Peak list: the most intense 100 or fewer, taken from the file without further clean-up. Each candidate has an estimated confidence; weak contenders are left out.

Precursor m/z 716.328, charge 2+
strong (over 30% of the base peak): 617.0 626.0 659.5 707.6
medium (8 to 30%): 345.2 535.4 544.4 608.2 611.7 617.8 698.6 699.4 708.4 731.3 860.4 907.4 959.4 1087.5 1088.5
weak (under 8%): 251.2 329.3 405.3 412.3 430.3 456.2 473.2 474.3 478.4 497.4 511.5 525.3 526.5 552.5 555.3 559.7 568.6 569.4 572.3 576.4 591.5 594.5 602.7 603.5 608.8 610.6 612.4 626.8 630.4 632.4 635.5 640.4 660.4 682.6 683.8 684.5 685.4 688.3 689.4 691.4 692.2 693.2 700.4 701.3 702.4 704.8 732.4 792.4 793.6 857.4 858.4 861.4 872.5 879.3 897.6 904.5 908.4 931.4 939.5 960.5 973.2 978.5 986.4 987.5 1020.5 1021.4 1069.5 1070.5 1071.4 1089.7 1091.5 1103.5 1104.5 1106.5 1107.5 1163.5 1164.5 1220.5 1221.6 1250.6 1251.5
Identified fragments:
ion	m/z
parent-H2O++	707.6
b11++	626.0
b11-H2O++	617.0
y11++	659.5
b10	1087.5
b10++	544.4
b10-H2O++	535.4
y7	959.4
y6	860.4
y2	345.2
y5	731.3
b9	986.4
b7	701.3
y9	1163.5
b11	1250.6
y6 isotope	861.4
b8	857.4
y7 isotope	960.5
b10-NH3	1070.5
y10	1220.5
b9 isotope	987.5
b6	572.3
b5-NH3	456.2
b6-NH3	555.3
b10-H2O	1069.5
y8	1106.5
b5	473.2
b8 isotope	858.4
y5 isotope	732.4
b11 isotope	1251.5
y10 isotope	1221.6
y8 isotope	1107.5
b10-NH3 isotope	1071.4
Match: NPGGFVERETYY
Chance of being right: 99%
Other candidates: none in contention
Mods: none; Calculated mass: 1430.6466 Da; Matched intensity: 61%; Precursor neutral mass: 1430.641 Da; Residues whose order the peaks leave open: none

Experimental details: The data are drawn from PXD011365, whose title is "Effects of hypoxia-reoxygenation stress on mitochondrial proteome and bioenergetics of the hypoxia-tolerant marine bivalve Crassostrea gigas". Organism(s): Magallana gigas. The sample: material: gill mitochondria; extract: phosphoprotein-enriched mitochondrial proteins. Digestion of the proteins employed trypsin. Acquired with CID fragmentation. The fragment scans are low resolution (about ±0.5 m/z).